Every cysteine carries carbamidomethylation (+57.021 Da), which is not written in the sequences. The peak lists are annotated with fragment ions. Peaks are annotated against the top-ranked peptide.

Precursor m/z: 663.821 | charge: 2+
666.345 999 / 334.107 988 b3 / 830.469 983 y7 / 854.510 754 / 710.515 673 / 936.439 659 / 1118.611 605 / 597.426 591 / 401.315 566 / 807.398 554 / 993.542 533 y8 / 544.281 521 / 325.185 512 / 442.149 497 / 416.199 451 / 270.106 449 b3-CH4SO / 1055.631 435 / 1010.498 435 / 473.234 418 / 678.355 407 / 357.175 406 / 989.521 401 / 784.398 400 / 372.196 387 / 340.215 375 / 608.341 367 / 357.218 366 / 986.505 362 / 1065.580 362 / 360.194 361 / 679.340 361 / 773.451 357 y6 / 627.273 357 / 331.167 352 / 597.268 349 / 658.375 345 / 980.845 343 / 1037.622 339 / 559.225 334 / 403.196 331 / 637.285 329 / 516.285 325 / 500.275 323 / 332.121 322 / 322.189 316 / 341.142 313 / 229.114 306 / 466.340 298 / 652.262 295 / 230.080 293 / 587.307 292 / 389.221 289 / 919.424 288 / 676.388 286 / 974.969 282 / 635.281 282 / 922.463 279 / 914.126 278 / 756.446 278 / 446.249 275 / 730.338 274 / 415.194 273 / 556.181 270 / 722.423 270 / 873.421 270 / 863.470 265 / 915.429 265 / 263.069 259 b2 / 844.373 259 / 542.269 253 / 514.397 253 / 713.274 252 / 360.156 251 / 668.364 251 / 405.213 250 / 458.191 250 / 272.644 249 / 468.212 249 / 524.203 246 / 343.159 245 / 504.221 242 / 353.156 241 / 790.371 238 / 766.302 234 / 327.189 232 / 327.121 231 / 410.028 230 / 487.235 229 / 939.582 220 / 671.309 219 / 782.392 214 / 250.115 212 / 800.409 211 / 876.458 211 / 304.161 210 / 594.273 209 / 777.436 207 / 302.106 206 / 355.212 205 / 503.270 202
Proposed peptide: M(ox)DAYGLWDLVK, probability 90%
Monoisotopic mass: 1325.6326 Da
Matched intensity: 10%
Backbone bonds with an ion: 4 of 10
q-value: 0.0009
Residues the ladder does not order: M1-D2, L6-K11

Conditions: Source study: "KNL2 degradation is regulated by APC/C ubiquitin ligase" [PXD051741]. Taxon: Arabidopsis thaliana. Digestion protease: trypsin. Instrument used: maXis.